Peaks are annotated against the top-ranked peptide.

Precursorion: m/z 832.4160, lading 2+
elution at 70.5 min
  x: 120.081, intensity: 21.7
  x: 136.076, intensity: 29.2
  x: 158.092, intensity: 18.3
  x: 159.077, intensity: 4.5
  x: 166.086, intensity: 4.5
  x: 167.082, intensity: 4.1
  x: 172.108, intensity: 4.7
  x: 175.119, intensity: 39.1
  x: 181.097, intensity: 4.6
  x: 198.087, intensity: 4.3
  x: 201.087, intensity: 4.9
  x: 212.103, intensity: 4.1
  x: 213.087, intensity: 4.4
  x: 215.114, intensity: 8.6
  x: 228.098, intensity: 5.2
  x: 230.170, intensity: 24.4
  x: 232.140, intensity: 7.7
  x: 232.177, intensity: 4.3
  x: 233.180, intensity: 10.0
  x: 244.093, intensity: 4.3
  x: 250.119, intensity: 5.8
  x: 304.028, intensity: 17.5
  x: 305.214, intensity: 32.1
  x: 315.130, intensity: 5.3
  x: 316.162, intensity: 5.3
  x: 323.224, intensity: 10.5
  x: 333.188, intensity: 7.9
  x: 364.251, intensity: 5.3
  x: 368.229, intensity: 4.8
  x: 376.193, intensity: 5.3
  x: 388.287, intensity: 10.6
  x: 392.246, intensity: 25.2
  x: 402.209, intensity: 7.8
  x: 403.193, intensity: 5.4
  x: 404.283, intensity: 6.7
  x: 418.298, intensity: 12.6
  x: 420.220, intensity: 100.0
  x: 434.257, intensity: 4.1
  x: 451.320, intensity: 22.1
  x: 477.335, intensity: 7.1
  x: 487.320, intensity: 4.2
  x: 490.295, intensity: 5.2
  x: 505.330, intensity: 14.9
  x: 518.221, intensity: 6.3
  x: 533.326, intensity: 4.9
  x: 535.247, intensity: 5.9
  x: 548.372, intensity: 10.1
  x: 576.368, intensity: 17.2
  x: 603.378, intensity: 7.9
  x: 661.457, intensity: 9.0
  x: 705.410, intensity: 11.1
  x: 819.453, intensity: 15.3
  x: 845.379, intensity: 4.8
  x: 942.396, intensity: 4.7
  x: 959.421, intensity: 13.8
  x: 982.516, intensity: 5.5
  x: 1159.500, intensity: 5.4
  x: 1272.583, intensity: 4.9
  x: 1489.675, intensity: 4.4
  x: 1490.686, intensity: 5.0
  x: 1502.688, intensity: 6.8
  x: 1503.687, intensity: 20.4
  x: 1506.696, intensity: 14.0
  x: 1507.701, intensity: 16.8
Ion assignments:
175.119	y1 +R
232.140	y2 +G
333.188	y3 +T
420.220	y4 +S
535.247	y5 +D
845.379	y7 +YF
959.421	y8 +N
1159.500	y10 +AE
1272.583	y11 +L
392.246	b1 +[TMTpro]-S
505.330	b2 +L
576.368	b3 +A
705.410	b4 +E
819.453	b5 +N
982.516	b6 +Y
158.092	y1-NH3
215.114	y2-NH3
316.162	y3-NH3
402.209	y4-H2O
403.193	y4-NH3
518.221	y5-NH3
942.396	y8-NH3
487.320	b2-H2O
364.251	a1
477.335	a2
548.372	a3
159.077	int(TG)
201.087	int(AE)
244.093	int(EN)
315.130	int(AEN)
120.081	Imm-F
136.076	Imm-Y
305.214	cleaved tag
Suggested sequence: [TMTpro]-SLAENYFDSTGR
Confidence: secure
Modified residues: a TMTpro tag on the N-terminus
Calculated mass: 1662.8174 Da
Precursor error: +0.0 ppm
Backbone bonds with an ion: 11 of 11
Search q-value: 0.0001
From protein: Glutathione S-transferase LANCL1 (Lancl1, Q9QX69)
Location: 16-27
Protein's organism: Rattus norvegicus
Residues whose order the peaks leave open: none

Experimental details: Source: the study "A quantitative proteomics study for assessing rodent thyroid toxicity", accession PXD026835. This sample is of Rattus norvegicus origin. Sample details: strain: Wistar (RjHan:WI), male; material: liver; fraction: 2. Protease used: trypsin. Mass spectrometer Q Exactive HF, fragmentation HCD.